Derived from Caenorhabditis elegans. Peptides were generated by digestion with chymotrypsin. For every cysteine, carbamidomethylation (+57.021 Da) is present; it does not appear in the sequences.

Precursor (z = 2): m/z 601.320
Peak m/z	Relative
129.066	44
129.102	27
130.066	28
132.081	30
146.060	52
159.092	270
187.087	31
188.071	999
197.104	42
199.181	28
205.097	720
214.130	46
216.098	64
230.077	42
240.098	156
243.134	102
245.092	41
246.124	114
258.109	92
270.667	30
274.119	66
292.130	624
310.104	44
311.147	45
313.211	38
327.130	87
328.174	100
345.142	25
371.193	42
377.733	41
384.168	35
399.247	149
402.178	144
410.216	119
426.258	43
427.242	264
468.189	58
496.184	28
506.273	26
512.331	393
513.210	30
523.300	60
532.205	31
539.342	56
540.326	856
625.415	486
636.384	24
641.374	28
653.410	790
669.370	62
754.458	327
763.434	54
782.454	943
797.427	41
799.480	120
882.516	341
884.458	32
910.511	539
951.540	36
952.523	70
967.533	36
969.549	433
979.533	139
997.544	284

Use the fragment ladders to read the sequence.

At charge 2+, a precursor m/z of 601.320 gives a neutral mass of 1200.625 Da.

b series, reading in from the N-terminus, initial value a proton (1.007):
b2 214.130: +213.123 = possibly G + R, or N + V
b3 328.174: +114.044 = N
b4 427.242: +99.068 = V
b5 540.326: +113.084 = L/I
b6 653.410: +113.084 = L/I
b7 782.454: +129.044 = E
b8 910.511: +128.057 = Q
b9 997.544: +87.033 = S
(MH+ - H2O) less the final b ion: 186.08 = W

From these steps alone: <213.123>NVLLEQSW. Leu and Ile weigh the same, so both are written L.

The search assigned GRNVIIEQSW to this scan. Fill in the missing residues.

213.123 = GR (calculated 213.123)
Calculated mass 1200.625 Da; observed 1200.625 Da.

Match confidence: 99%
Peak labels:
* 159.092 = immonium W
* 187.087 = y1-H2O+
* 197.104 = b2-NH3+
* 205.097 = y1+
* 214.130 = b2+
* 216.098 = internal QS
* 240.098 = internal EQ-H2O
* 243.134 = internal IE
* 258.109 = internal EQ
* 270.667 = b5++
* 274.119 = y2-H2O+
* 292.130 = y2+
* 311.147 = b3-NH3+
* 327.130 = internal EQS-H2O
* 328.174 = b3+
* 345.142 = internal EQS
* 371.193 = internal IEQ
* 399.247 = a4+
* 402.178 = y3-H2O+
* 410.216 = b4-NH3+
* 427.242 = b4+
* 512.331 = a5+
* 523.300 = b5-NH3+
* 532.205 = y4-NH3+
* 540.326 = b5+
* 625.415 = a6+
* 636.384 = b6-NH3+
* 653.410 = b6+
* 754.458 = a7+
* 782.454 = b7+
* 882.516 = a8+
* 910.511 = b8+
* 969.549 = a9+
* 979.533 = b9-H2O+
* 997.544 = b9+